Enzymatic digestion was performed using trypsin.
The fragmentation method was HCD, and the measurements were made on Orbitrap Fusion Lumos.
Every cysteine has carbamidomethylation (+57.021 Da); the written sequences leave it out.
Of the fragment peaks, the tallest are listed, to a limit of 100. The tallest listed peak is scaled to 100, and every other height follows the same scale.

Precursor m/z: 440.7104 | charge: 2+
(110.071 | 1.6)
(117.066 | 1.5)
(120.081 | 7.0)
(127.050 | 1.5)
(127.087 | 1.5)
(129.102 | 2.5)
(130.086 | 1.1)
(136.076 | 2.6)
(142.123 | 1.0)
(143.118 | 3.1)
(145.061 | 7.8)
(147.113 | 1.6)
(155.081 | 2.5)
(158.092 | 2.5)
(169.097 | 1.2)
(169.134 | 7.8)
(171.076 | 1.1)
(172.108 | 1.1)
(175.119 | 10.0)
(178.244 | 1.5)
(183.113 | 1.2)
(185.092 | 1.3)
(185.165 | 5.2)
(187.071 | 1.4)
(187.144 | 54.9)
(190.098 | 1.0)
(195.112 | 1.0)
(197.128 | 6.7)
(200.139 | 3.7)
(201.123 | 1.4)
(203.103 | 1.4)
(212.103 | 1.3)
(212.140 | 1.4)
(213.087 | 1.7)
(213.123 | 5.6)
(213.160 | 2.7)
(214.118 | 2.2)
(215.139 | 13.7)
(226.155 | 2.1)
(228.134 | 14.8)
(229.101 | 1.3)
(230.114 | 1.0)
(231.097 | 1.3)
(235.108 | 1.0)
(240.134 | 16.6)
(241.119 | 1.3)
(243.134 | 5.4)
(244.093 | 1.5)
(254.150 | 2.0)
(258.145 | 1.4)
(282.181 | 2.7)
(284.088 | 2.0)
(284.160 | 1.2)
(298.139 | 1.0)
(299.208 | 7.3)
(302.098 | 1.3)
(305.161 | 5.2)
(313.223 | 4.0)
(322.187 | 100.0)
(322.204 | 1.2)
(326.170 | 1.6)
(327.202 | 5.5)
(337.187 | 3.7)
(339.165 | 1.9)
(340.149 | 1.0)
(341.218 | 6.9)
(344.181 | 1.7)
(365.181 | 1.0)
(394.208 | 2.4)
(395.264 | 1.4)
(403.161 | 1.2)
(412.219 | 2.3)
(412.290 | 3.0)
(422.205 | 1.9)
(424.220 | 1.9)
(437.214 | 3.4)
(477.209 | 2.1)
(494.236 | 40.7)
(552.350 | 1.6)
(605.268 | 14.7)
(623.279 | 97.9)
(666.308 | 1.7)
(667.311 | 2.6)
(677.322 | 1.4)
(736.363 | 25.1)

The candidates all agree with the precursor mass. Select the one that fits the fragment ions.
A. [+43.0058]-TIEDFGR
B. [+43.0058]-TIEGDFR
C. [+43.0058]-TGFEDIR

It's B: [+43.0058]-TIEGDFR.

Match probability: 90%
Fragment ions: a_1 = 117.066 | imm F = 120.081 | b_1 = 145.061 | y_1-17 = 158.092 | y_1 = 175.119 | internal-EG = 187.071 | internal-IE-28 = 215.139 | b_2-18 = 240.134 | internal-IE = 243.134 | b_2 = 258.145 | internal-EGD-18 = 284.088 | internal-EGD = 302.098 | y_2-17 = 305.161 | y_2 = 322.187 | y_3 = 437.214 | y_4-17 = 477.209 | y_4 = 494.236 | y_5-18 = 605.268 | y_5 = 623.279 | y_6 = 736.363